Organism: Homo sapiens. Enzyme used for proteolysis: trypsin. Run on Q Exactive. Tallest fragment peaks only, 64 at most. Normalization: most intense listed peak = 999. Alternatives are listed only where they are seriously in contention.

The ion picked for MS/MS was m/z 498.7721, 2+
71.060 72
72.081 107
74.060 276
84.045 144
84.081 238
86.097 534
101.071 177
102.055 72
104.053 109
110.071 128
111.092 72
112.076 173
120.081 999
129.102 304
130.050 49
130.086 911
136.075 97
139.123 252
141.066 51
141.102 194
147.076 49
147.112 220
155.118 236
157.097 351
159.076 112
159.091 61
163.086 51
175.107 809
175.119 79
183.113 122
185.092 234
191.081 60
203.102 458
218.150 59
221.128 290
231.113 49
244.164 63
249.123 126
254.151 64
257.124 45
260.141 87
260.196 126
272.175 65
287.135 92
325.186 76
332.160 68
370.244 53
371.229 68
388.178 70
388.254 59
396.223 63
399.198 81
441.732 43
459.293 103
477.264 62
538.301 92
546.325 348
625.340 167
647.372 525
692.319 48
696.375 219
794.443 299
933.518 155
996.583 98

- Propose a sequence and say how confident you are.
  #1 TTFTSAQLK (prob. 99%)

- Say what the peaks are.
  a1 at 74.060, imm. Q-NH3 at 84.045, imm. K-NH3 at 84.081, imm. L/I at 86.097, imm. Q at 101.071, imm. F at 120.081, y1-H2O at 129.102, y1-NH3 at 130.086, int SA-H2O at 141.066, y1 at 147.112, int SA at 159.076, a2 at 175.107, b2-H2O at 185.092, b2 at 203.102, int TF-CO at 221.128, int TF-H2O at 231.113, int TF at 249.123, y2 at 260.196, int SAQ at 287.135, b3-H2O at 332.160, y3-H2O at 370.244, y3-NH3 at 371.229, y3 at 388.254, y4 at 459.293, y5 at 546.325, y6 at 647.372, y7 at 794.443

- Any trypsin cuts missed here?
  None present.

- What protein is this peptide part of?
  Paired mesoderm homeobox protein 2A (PHOX2A, O14813), residues 95 to 103 (other genes whose proteins hold it: 1).